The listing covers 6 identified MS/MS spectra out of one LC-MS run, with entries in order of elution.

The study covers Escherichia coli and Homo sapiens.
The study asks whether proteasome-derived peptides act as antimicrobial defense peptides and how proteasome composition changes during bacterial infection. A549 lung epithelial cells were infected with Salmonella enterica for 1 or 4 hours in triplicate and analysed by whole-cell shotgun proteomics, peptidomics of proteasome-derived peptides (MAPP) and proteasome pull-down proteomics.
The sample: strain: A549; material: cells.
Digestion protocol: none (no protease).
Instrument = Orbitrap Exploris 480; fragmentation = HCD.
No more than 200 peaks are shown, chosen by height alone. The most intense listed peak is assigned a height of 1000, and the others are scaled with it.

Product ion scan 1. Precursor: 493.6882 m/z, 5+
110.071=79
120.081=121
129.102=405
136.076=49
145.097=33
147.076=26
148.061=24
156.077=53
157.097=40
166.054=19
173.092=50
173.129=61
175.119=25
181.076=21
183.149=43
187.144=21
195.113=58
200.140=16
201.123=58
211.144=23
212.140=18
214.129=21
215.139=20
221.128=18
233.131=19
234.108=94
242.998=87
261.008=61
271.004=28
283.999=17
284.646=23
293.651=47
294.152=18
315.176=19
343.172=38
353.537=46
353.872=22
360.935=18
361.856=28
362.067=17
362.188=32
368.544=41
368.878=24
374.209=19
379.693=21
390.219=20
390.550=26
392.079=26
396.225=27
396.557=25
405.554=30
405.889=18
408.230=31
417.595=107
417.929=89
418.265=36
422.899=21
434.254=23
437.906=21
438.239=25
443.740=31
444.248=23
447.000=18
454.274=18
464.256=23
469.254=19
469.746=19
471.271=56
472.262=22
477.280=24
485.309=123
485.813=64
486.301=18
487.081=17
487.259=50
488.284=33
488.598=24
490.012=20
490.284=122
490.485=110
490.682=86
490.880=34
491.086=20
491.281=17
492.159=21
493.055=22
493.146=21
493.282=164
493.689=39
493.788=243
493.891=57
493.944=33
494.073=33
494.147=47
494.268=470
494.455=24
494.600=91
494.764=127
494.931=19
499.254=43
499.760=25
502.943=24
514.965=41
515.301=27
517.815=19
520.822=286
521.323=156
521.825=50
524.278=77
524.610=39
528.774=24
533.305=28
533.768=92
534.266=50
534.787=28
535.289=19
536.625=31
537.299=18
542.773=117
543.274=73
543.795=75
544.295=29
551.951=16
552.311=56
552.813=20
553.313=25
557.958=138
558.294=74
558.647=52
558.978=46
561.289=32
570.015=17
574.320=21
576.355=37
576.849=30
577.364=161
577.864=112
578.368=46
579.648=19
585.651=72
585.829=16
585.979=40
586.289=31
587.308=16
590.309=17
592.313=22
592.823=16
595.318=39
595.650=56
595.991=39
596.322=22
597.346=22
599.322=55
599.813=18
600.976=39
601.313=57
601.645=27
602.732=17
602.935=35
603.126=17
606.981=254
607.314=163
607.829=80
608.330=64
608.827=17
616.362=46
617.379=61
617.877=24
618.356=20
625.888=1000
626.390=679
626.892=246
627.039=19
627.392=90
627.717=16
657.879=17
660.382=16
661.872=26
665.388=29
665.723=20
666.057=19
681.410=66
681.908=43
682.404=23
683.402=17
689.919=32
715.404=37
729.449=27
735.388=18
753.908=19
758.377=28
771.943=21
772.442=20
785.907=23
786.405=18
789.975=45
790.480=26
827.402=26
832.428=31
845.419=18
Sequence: RGEKDTAKSLQPLAPRNKTRVV
Est. probability: 99%
Close rivals: none close
Mods: none; Molecular formula: C105H186N36O32; Precursor error: +0.5 ppm; Backbone bonds with an ion: 11 of 21; Protein: Major vault protein (MVP, Q14764); Residues: 437-458; Neutral mass: 2463.405 Da
Explained peaks: 625.888 (y11^2), 626.390 (y11^2 13C), 520.822 (y9^2), 626.892 (y11^2 13C2), 577.364 (y10^2), 521.323 (y9^2 13C), 490.284 (parent-NH3^5), 577.864 (y10^2 13C), 490.485 (parent-NH3^5 13C), 417.595 (y11^3), 627.392 (y11^2 13C3), 417.929 (y11^3 13C), 490.682 (parent-NH3^5 13C2), 607.829 (b11^2), 543.795 (b10^2), 681.410 (y12-NH3^2), 608.330 (b11^2 13C), 173.129 (int SL-CO), 617.379 (y11-NH3^2), 201.123 (int SL), 493.891 (parent^5 13C), 471.271 (b4), 599.322 (b11-NH3^2), 173.092 (int TA), 487.259 (b9^2), 521.825 (y9^2 13C2), 293.651 (b5^2), 578.368 (y10^2 13C2), 789.975 (y14^2), 681.908 (y12-NH3^2 13C), 183.149 (int PL-CO), 493.689 (parent^5), 343.172 (b3), 418.265 (y11^3 13C2), 490.880 (parent-NH3^5 13C3), 145.097 (int TA-CO), 689.919 (y12^2), 443.740 (b8^2), 586.289 (b5), 405.554 (b11^3), 544.295 (b10^2 13C), 665.388 (y18^3), 534.787 (b10-H2O^2), 758.377 (b7), 790.480 (y14^2 13C), 438.239 (b12^3 13C), 617.877 (y11-NH3^2 13C), 682.404 (y12-NH3^2 13C2), 211.144 (int PL), 284.646 (b5-H2O^2), 597.346 (int PRNKT), 214.129 (b2), 437.906 (b12^3), 379.693 (b7^2), 665.723 (y18^3 13C), 627.039 (y17^3), 535.289 (b10-H2O^2 13C), 666.057 (y18^3 13C2), 315.176 (a3), 294.152 (b5^2 13C), 405.889 (b11^3 13C), 608.827 (b11^2 13C2), 200.140 (int AK)

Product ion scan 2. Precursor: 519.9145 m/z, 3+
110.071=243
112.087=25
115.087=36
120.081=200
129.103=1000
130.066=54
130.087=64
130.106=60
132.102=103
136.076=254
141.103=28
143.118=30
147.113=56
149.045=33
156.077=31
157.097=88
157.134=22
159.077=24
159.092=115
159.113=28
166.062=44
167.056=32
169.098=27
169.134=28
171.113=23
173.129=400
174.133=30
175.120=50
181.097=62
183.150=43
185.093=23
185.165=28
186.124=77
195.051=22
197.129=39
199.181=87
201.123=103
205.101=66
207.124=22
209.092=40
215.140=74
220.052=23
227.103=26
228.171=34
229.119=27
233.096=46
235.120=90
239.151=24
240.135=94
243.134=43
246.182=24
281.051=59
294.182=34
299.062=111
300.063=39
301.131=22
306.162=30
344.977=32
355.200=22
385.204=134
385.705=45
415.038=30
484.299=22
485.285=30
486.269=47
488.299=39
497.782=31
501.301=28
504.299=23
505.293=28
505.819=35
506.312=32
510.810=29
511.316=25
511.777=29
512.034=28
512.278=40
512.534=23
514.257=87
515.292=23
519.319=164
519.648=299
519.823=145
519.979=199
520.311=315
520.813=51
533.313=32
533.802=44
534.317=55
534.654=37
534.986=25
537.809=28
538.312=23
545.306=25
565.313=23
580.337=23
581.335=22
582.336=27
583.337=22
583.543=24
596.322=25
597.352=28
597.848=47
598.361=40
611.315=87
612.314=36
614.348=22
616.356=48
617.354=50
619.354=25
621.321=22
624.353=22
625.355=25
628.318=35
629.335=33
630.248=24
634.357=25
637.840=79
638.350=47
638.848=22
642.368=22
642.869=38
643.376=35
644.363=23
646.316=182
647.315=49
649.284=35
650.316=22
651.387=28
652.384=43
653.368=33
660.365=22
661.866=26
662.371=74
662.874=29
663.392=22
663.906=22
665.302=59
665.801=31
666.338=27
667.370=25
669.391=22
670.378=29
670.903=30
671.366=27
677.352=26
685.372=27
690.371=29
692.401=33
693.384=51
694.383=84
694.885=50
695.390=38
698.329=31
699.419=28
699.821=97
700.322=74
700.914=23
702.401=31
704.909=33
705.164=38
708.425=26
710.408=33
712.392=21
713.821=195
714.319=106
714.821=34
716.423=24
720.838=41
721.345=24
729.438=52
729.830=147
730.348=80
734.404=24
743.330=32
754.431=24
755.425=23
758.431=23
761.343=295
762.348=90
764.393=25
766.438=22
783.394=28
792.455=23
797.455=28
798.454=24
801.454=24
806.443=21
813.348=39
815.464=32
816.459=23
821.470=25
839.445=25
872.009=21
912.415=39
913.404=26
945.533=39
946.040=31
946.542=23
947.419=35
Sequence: VEREPWDGRDGEL
Est. probability: 99%
Close rivals: none close
Mods: none; Molecular formula: C66H100N20O24; Precursor error: -0.2 ppm; Backbone bonds with an ion: 7 of 12; Protein: Protein disulfide-isomerase A6 (PDIA6, Q15084); Residues: 407-419; Neutral mass: 1556.722 Da
Explained peaks: 761.343 (y7), 713.821 (b12^2), 646.316 (y6), 729.830 (y12^2), 159.092 (immonium W), 714.319 (b12^2 13C), 132.102 (y1), 201.123 (a2), 762.348 (y7 13C), 611.315 (b5), 514.257 (b4), 665.302 (y11^2), 647.315 (y6 13C), 486.269 (a4), 243.134 (y2-H2O), 720.838 (y12-H2O^2), 912.415 (b7), 612.314 (b5 13C), 947.419 (y8), 714.821 (b12^2 13C2), 743.330 (y7-H2O), 665.801 (y11^2 13C), 306.162 (b5^2), 229.119 (b2), 112.087 (immonium R-NH3), 721.345 (y12-H2O^2 13C)

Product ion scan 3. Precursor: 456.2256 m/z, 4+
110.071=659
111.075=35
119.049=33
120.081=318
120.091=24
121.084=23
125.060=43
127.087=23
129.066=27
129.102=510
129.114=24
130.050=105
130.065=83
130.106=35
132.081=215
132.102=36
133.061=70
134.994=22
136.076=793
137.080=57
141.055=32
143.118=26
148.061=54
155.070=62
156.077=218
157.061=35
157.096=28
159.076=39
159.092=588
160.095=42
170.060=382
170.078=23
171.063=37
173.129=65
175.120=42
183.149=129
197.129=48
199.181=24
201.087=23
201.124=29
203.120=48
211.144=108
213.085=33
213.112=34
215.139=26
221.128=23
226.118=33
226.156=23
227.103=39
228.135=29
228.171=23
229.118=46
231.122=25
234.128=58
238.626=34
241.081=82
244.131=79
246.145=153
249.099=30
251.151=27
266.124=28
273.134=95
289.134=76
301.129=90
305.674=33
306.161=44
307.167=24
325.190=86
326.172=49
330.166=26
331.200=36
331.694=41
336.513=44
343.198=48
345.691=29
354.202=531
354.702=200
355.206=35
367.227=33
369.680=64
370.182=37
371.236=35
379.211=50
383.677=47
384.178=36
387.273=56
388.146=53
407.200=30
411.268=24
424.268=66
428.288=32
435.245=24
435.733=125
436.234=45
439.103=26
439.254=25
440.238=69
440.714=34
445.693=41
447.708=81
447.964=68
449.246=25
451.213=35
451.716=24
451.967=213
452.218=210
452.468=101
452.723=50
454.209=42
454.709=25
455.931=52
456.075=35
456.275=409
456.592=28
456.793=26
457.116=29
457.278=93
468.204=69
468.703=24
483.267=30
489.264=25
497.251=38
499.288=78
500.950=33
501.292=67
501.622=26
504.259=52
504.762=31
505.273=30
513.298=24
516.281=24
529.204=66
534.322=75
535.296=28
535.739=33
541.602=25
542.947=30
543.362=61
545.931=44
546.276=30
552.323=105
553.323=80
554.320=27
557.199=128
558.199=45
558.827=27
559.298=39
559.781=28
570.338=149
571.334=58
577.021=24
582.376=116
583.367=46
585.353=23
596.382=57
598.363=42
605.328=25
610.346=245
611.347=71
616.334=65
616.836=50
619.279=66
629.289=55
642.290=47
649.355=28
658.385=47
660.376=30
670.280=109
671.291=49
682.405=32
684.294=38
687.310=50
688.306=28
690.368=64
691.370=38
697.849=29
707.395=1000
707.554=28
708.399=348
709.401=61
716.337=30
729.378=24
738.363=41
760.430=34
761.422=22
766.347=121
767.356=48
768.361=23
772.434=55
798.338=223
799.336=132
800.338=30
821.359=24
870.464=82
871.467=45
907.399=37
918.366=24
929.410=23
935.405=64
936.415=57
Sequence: WFCHIQHYPGIRQH
Est. probability: 99%
Close rivals: none close
Mods: none; Molecular formula: C85H116N26O18S; Precursor error: +2.8 ppm; Backbone bonds with an ion: 8 of 13; Protein: Eukaryotic translation elongation factor 1 epsilon-1 (EEF1E1, O43324); Residues: 145-158; Neutral mass: 1820.873 Da
Explained peaks: 707.395 (y6), 136.076 (immonium Y), 110.071 (immonium H), 159.092 (immonium W), 354.202 (y6^2), 708.399 (y6 13C), 120.081 (immonium F), 610.346 (y5), 798.338 (b6-NH3), 156.077 (y1), 451.967 (parent-NH3^4), 452.218 (parent-NH3^4 13C), 354.702 (y6^2 13C), 799.336 (b6-NH3 13C), 435.733 (y7^2), 552.323 (int PGIRQ), 452.468 (parent-NH3^4 13C2), 273.134 (int HY-CO), 301.129 (int HY), 870.464 (y7), 553.323 (int PGIRQ 13C), 611.347 (y5 13C), 440.238 (y3), 468.204 (b7-NH3^2), 424.268 (int PGIR), 690.368 (y6-NH3), 935.405 (b7-NH3), 709.401 (y6 13C2), 137.080 (immonium Y 13C), 936.415 (b7-NH3 13C), 388.146 (int FCH), 504.259 (y8^2), 687.310 (b5), 379.211 (int HIQ), 436.234 (y7^2 13C), 871.467 (y7 13C), 545.931 (y13^3), 306.161 (a2), 336.513 (y8^3), 160.095 (immonium W 13C), 691.370 (y6-NH3 13C), 111.075 (immonium H 13C), 355.206 (y6^2 13C2), 305.674 (y5^2), 504.762 (y8^2 13C), 800.338 (b6-NH3 13C2), 345.691 (y6-NH3^2), 266.124 (y2-H2O), 559.781 (y9-NH3^2), 251.151 (int HI), 468.703 (b7-NH3^2 13C), 129.114 (immonium R), 121.084 (immonium F 13C)

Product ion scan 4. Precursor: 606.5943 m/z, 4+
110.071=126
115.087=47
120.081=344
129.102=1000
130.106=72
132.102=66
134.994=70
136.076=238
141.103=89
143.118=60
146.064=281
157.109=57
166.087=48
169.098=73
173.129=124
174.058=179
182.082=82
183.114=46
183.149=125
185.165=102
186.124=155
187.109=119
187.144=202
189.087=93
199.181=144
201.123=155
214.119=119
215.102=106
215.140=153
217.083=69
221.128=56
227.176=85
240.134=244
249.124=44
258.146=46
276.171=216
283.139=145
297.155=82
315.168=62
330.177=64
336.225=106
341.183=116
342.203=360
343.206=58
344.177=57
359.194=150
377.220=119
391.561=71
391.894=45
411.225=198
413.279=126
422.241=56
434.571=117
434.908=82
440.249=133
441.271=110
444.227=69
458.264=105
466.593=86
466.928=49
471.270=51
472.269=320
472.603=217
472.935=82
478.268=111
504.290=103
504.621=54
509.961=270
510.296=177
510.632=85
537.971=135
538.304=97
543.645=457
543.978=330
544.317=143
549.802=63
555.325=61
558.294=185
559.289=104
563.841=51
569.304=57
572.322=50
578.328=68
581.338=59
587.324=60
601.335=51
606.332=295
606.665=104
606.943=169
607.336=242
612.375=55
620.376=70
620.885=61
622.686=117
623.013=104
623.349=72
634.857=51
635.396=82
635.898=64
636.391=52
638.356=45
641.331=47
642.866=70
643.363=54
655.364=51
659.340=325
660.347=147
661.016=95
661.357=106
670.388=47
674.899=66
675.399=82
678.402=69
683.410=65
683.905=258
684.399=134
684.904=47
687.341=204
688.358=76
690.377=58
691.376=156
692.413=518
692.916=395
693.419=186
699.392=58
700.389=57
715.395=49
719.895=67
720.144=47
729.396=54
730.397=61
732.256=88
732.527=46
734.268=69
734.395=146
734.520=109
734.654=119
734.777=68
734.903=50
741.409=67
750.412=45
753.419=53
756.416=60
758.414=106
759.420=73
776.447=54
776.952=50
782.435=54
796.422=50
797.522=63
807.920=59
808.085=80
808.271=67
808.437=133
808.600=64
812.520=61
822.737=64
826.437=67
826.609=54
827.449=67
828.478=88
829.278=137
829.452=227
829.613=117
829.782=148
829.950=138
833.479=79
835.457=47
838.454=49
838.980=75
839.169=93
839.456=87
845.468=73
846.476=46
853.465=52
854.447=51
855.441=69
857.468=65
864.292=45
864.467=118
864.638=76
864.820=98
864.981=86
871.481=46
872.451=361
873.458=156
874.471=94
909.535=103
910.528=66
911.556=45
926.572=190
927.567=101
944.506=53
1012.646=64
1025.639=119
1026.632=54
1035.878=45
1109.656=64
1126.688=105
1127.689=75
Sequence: GSLTVEKLKTLVNPANVTFKTY
Est. probability: 99%
Close rivals: none close
Mods: none; Molecular formula: C111H183N27O33; Precursor error: +0.4 ppm; Backbone bonds with an ion: 14 of 21; Protein: Acyl-protein thioesterase 1 (LYPLA1, O75608); Residues: 182-203; Neutral mass: 2422.348 Da
Explained peaks: 692.413 (b13^2), 692.916 (b13^2 13C), 872.451 (y7), 120.081 (immonium F), 659.340 (y5), 683.905 (b13-NH3^2), 240.134 (b3-H2O), 136.076 (immonium Y), 411.225 (y3), 693.419 (b13^2 13C2), 558.294 (y4), 873.458 (y7 13C), 359.194 (b4), 660.347 (y5 13C), 734.395 (y13^2), 283.139 (int NPA), 440.249 (b5-H2O), 377.220 (int TFK), 622.686 (b18^3), 341.183 (b4-H2O), 478.268 (int TFKT), 758.414 (y6), 458.264 (b5), 828.478 (b8), 182.082 (y1), 635.396 (b12^2), 297.155 (int NVT-H2O), 833.479 (b16^2), 759.420 (y6 13C), 683.410 (b13-H2O^2), 635.898 (b12^2 13C), 330.177 (y5^2), 315.168 (int NVT), 854.447 (y7-H2O), 715.395 (b7), 641.331 (y5-H2O), 258.146 (b3)

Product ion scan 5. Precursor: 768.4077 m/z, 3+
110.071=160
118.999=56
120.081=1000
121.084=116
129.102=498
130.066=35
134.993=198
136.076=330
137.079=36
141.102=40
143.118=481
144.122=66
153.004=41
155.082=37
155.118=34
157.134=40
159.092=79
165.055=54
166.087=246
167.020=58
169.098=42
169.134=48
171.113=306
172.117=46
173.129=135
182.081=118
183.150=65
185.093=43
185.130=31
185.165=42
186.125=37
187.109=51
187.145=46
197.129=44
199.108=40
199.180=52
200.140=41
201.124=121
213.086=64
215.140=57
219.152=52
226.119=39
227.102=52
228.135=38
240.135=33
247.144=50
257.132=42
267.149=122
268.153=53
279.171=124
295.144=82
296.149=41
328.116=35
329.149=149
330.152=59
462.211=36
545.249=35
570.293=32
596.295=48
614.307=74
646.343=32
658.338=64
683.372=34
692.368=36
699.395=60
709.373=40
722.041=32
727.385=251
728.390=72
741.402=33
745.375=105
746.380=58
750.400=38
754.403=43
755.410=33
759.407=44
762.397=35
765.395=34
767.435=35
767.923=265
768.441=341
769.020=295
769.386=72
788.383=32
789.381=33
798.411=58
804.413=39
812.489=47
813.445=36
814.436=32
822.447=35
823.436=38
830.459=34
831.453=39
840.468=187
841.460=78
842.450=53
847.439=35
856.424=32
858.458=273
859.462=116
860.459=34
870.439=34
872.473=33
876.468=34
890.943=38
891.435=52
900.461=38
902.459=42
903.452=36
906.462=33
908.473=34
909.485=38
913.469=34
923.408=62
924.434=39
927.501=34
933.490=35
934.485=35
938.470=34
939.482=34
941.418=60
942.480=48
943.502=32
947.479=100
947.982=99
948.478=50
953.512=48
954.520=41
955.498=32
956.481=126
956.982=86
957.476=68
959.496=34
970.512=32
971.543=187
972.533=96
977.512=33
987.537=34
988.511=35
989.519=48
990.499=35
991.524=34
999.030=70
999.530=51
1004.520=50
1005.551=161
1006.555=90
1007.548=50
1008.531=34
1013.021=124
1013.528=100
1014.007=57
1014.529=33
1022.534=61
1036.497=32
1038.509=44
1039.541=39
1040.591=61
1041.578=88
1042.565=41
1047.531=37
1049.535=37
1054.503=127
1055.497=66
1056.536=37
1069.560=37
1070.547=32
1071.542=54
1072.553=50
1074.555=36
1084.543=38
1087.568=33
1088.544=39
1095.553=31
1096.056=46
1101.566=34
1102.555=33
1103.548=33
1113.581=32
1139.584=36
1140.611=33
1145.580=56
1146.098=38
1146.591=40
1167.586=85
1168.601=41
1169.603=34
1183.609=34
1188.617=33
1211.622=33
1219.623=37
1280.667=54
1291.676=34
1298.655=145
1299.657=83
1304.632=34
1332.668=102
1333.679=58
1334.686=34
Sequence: KAEDTISILPDDPRQMTLLF
Est. probability: 90%
Close rivals: none close
Mods: none; Molecular formula: C102H167N25O33S; Precursor error: +5.8 ppm; Backbone bonds with an ion: 9 of 19; Protein: Protein Churchill (CHURC1, Q8WUH1); Residues: 93-112; Neutral mass: 2302.201 Da
Explained peaks: 120.081 (immonium F), 858.458 (b8), 166.087 (y1), 971.543 (b9), 1005.551 (y8), 1298.655 (b12), 956.481 (b17^2), 1013.021 (b18^2), 279.171 (y2), 859.462 (b8 13C), 121.084 (immonium F 13C), 745.375 (b7), 1332.668 (y11), 1013.528 (b18^2 13C), 947.479 (b17-H2O^2), 947.982 (b17-H2O^2 13C), 1006.555 (y8 13C), 956.982 (b17^2 13C), 1299.657 (b12 13C), 614.307 (int PRQMT), 957.476 (b17^2 13C2), 658.338 (b6), 1333.679 (y11 13C), 746.380 (b7 13C), 948.478 (b17-H2O^2 13C2), 200.140 (b2), 823.436 (y14^2), 1069.560 (b19^2), 328.116 (int PDD), 762.397 (parent-H2O^3), 830.459 (a8), 1334.686 (y11 13C2), 860.459 (b8 13C2), 814.436 (y14-H2O^2)

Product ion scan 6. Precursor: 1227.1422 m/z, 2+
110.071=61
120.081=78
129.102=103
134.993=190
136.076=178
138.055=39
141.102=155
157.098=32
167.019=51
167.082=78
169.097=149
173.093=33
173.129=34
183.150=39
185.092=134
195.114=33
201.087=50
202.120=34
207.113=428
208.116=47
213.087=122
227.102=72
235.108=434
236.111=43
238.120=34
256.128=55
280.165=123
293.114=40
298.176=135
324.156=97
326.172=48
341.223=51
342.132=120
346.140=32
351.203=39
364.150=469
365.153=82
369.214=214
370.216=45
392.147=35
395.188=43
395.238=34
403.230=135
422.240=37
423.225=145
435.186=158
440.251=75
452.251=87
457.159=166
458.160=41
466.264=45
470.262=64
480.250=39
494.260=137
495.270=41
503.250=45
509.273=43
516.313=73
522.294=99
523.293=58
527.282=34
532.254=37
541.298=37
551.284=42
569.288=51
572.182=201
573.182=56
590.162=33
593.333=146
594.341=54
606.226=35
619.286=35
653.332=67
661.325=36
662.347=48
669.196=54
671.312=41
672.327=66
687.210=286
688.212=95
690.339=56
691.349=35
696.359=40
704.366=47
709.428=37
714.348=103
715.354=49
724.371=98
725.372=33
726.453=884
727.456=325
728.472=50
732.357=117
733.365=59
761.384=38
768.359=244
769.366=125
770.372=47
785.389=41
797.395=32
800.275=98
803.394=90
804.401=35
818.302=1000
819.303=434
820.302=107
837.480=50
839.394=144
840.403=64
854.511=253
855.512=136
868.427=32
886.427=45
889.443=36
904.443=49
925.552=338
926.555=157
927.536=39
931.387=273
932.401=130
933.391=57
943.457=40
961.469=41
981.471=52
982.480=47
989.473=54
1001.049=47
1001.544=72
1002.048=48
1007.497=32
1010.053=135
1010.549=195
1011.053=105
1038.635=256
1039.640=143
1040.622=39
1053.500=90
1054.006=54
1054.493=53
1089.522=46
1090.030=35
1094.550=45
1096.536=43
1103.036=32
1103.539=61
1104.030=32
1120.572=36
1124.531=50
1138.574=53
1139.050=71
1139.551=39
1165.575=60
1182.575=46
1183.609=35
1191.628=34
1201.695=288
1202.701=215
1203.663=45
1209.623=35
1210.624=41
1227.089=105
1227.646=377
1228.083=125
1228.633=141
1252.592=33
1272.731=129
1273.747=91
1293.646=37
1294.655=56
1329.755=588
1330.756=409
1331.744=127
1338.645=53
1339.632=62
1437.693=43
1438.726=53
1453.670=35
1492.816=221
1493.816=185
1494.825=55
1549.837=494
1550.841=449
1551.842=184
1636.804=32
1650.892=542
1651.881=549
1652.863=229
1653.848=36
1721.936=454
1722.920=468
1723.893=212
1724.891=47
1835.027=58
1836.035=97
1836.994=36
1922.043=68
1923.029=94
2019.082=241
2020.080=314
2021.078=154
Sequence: AYEAPSLATGYGAYLAQPLLREV
Est. probability: 99%
Close rivals: none close
Mods: none; Molecular formula: C113H173N27O34; Precursor error: +2.5 ppm; Backbone bonds with an ion: 19 of 22; Protein: Proteasome subunit beta type-4 (PSMB4, P28070); Residues: 176-198; Neutral mass: 2452.270 Da
Explained peaks: 726.453 (y6), 1329.755 (y12), 1651.881 (y15 13C), 1650.892 (y15), 1549.837 (y14), 364.150 (b3), 1721.936 (y16), 1550.841 (y14 13C), 235.108 (b2), 207.113 (a2), 1330.756 (y12 13C), 925.552 (y8), 727.456 (y6 13C), 2020.080 (y19 13C), 1201.695 (y10), 1038.635 (y9), 854.511 (y7), 2019.082 (y19), 1492.816 (y13), 1202.701 (y10 13C), 369.214 (int APSL), 1010.549 (y19^2 13C), 1493.816 (y13 13C), 1551.842 (y14 13C2), 136.076 (immonium Y), 435.186 (b4), 926.555 (y8 13C), 141.102 (int AP-CO), 2021.078 (y19 13C2), 169.097 (int AP), 1039.640 (y9 13C), 855.512 (y7 13C), 403.230 (y3), 1010.053 (y19^2), 298.176 (int PSL), 185.092 (int PS), 1272.731 (y11), 280.165 (int PSL-H2O), 732.357 (b7), 1011.053 (y19^2 13C2), 714.348 (b7-H2O), 1836.035 (y17 13C), 803.394 (b8), 365.153 (b3 13C), 167.082 (int PS-H2O), 516.313 (y4), 1001.544 (y19-NH3^2), 1922.043 (y18), 470.262 (int PSLAT), 733.365 (b7 13C), 1835.027 (y17), 1494.825 (y13 13C2), 256.128 (int APS), 1124.531 (b11), 837.480 (y7-NH3), 201.087 (int EA), 715.354 (b7-H2O 13C), 904.443 (b9), 1002.048 (y19-NH3^2 13C), 208.116 (a2 13C), 704.366 (a7), 1001.049 (y19-H2O^2), 886.427 (b9-H2O), 370.216 (int APSL 13C), 236.111 (b2 13C), 1096.536 (a11), 961.469 (b10), 785.389 (b8-H2O), 943.457 (b10-H2O), 293.114 (int YE), 709.428 (y6-NH3), 804.401 (b8 13C), 238.120 (int APS-H2O), 1191.628 (y22^2), 527.282 (int PSLATG), 1252.592 (b13), 173.093 (int AT), 346.140 (b3-H2O), 157.098 (int PS-CO)